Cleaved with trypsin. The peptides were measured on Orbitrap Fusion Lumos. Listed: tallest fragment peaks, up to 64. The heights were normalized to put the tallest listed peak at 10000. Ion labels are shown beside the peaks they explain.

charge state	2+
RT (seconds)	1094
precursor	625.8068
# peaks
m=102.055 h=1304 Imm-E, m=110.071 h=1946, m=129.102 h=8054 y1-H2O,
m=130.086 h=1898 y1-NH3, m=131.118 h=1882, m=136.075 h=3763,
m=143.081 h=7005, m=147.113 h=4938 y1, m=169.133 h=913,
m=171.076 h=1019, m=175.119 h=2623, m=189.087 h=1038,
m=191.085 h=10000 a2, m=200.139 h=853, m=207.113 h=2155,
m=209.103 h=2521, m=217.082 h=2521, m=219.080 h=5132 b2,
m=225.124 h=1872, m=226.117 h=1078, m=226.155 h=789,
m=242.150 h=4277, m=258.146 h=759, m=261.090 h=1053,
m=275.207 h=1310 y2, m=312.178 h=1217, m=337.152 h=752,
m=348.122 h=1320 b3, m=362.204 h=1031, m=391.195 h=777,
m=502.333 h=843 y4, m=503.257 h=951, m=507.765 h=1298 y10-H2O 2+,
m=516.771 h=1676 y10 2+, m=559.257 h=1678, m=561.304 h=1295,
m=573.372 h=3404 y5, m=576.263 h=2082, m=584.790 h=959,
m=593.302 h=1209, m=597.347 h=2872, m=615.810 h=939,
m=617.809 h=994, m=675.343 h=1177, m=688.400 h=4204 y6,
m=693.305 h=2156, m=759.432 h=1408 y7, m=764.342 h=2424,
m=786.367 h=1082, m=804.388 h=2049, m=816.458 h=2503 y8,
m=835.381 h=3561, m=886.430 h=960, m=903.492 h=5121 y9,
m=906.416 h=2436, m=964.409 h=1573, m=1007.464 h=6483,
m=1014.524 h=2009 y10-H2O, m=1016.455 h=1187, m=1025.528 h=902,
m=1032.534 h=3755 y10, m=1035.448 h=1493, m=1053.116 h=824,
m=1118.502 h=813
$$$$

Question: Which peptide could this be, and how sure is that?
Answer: SMESGAN[Deamidated]ANLKK (very strong, 99%)

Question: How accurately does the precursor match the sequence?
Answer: Compared with the calculated m/z (625.8059), the error amounts to +1.4 ppm.

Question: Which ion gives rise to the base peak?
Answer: m/z 191.085 is assigned as a2, that is, the first 2 residues (SM), charge 1+, minus CO.